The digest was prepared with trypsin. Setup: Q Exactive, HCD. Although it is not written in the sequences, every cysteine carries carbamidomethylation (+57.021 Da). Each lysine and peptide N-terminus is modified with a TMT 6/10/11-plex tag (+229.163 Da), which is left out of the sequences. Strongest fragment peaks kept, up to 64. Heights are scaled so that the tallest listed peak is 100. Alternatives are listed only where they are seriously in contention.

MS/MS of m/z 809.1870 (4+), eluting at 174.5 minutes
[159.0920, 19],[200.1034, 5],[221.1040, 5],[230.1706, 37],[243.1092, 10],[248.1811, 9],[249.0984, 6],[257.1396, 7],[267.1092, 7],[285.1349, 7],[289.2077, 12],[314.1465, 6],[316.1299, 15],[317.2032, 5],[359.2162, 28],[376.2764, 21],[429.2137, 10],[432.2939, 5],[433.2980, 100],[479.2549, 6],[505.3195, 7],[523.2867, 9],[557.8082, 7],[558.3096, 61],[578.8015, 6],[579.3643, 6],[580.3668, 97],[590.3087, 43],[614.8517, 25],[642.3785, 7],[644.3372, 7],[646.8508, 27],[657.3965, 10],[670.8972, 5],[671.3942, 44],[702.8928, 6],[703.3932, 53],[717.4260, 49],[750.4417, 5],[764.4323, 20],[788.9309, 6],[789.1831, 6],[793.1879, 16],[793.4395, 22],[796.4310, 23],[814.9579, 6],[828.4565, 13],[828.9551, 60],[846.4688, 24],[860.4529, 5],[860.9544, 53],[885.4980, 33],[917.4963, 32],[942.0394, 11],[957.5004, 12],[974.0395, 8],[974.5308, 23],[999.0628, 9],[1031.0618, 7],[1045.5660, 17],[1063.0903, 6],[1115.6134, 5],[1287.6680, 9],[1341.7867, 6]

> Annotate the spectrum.
376.2764 (y1), 433.2980 (y2), 580.3668 (y3), 717.4260 (y4), 359.2162 (y4++), 846.4688 (y5), 974.5308 (y6), 1045.5660 (y7), 523.2867 (y7++), 1287.6680 (y9), 644.3372 (y9++), 317.2032 (b1), 590.3087 (b7++), 646.8508 (b8++), 703.3932 (b9++), 796.4310 (b10++), 860.9544 (b11++), 917.4963 (b12++), 974.0395 (b13++), 1031.0618 (b14++), 828.4565 (y5-H2O), 957.5004 (y6-NH3), 479.2549 (y6-NH3++), 578.8015 (y8-NH3++), 1115.6134 (b7-CH4SO), 1341.7867 (b9-CH4SO), 289.2077 (a1), 793.1879 (p-CH4SO++++), 200.1034 (QA internal), 243.1092 (NQ internal), 249.0984 (EH-H2O internal), 257.1396 (HF-CO internal), 267.1092 (EH internal), 285.1349 (HF internal), 314.1465 (NQA internal), 316.1299 (WE internal), 429.2137 (IWE internal), 159.0920 (imm(W)), 230.1706 (cleaved tag), 793.4395 (p-CH4SO++++ 13C)

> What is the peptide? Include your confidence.
SM(ox)GGKEDLIWELLNQAQEHFGK 0.99